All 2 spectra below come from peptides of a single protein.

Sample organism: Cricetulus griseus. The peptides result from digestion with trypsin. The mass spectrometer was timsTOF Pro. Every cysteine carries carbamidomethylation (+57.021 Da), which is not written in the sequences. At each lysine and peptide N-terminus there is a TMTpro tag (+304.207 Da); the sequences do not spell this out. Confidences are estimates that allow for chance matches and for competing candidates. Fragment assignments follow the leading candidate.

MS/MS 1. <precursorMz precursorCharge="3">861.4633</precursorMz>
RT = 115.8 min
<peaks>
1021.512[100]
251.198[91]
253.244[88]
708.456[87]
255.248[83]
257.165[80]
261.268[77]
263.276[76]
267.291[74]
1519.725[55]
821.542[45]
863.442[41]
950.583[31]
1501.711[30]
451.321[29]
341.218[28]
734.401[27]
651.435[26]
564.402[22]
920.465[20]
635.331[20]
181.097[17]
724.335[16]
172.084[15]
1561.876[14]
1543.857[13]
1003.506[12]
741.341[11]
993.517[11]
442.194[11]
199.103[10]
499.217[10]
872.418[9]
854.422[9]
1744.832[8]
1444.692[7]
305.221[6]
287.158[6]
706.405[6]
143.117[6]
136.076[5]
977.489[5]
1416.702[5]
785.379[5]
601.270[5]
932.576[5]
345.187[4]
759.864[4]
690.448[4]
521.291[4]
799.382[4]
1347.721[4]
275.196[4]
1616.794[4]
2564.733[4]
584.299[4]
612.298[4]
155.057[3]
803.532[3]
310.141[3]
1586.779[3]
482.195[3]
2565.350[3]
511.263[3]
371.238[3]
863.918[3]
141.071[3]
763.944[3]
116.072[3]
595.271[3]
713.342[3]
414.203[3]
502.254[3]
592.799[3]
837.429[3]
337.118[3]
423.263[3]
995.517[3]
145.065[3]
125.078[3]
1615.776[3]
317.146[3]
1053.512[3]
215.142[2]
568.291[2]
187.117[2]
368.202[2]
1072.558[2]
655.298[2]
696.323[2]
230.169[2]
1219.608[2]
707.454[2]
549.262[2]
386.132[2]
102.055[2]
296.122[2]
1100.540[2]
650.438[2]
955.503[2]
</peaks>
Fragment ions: 451.321 y_1 +K, 564.402 y_2 +L, 651.435 y_3 +S, 708.456 y_4 +G, 821.542 y_5 +L, 950.583 y_6 +E, 1561.876 y_12, 521.291 b_2 +SE, 635.331 b_3 +N, 734.401 b_4 +V, 863.442 b_5 +E, 920.465 b_6 +G, 1021.512 b_7 +T, 1219.608 b_9 +PT, 1519.725 b_12 +ENG, 690.448 y_4-18, 803.532 y_5-18, 932.576 y_6-18, 1543.857 y_12-18, 1003.506 b_7-18, 1444.692 b_11-18, 1501.711 b_12-18, 1615.776 b_13-17, 1744.832 b_14-17, 706.405 a_4, 993.517 a_7, 442.194 int. PTEN, 499.217 int. PTENG, 612.298 int. PTENGL, 102.055 imm E
Shortlist:
#1 SENVEGTPTENGLELGSLK, confident, 99%

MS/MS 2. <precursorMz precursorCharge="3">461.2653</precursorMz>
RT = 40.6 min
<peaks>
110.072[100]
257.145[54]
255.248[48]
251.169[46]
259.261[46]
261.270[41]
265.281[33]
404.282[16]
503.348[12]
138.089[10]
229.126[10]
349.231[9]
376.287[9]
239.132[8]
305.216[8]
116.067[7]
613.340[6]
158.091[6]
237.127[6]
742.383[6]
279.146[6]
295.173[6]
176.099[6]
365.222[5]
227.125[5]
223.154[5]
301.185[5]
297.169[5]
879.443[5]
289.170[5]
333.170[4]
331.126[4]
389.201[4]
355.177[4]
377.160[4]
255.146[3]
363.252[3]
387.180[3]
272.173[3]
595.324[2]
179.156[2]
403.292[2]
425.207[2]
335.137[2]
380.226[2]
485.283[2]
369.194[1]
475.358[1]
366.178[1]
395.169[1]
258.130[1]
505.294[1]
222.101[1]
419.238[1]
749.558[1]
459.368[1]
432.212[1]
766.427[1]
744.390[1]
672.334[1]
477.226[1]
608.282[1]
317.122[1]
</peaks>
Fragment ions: 272.173 y_2 +PR, 485.283 y_4 +VN, 613.340 y_5 +Q, 742.383 y_6 +E, 879.443 y_7 +H, 404.282 b_1 +V, 503.348 b_2 +V, 158.091 y_1-17, 255.146 y_2-17, 376.287 a_1, 475.358 a_2, 366.178 int. VHE, 395.169 int. HEQ, 110.072 imm H, 305.216 tag ion
Shortlist:
#1 VVHEQVNPR, confident, 99%

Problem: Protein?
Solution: DNA topoisomerase 2-alpha (TOP2A, P41515).